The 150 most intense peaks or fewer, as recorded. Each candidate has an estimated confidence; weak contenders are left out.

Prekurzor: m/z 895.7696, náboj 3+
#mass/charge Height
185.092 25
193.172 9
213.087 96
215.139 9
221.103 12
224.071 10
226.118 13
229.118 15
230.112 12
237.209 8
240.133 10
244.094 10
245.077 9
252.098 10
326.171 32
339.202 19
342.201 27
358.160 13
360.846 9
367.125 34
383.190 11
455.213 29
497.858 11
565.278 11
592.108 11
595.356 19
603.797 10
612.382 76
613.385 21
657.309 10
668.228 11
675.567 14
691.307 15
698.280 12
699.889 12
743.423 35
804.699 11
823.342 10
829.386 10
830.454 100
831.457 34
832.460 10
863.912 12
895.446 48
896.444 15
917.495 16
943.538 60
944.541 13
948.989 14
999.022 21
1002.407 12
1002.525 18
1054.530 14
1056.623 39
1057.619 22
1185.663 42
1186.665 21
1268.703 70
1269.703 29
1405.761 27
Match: GNPDLEYALDQHM(ox)ELISMPQLVR (prob. 90%)
Elemental formula: C116H185N31O38S2
Calculated monoisotopic mass: 2684.2938 Da
Precursor error: -2.5 ppm
Intensity explained: 57%
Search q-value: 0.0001
Taxon: Chlorobaculum tepidum
Measured neutral mass: 2684.287 Da
Order not shown by the fragments: G1-Y7, A8-M13, P19-R23
Matched peaks: 612.382 y5; 743.423 y6; 830.454 y7; 943.538 y8; 1056.623 y9; 1185.663 y10; 948.989 y16^2; 595.356 y5-NH3; 1268.703 y11-CH4SO; 1405.761 y12-CH4SO; 252.098 b3-NH3; 367.125 b4-NH3; 326.171 internal PDL; 339.202 internal PQL; 358.160 internal DLE; 455.213 internal PDLE; 613.385 y5 M+1; 831.457 y7 M+1; 832.460 y7 M+2; 944.541 y8 M+1; 1057.619 y9 M+1; 1186.665 y10 M+1; 1269.703 y11-CH4SO M+1

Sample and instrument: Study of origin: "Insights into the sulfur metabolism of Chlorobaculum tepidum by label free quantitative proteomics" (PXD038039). Sample organism: Chlorobaculum tepidum TLS. Experimental condition: material: whole cell lysate; time: 40 hours post incubation. Protein digestion was performed with trypsin. Fragmentation by HCD.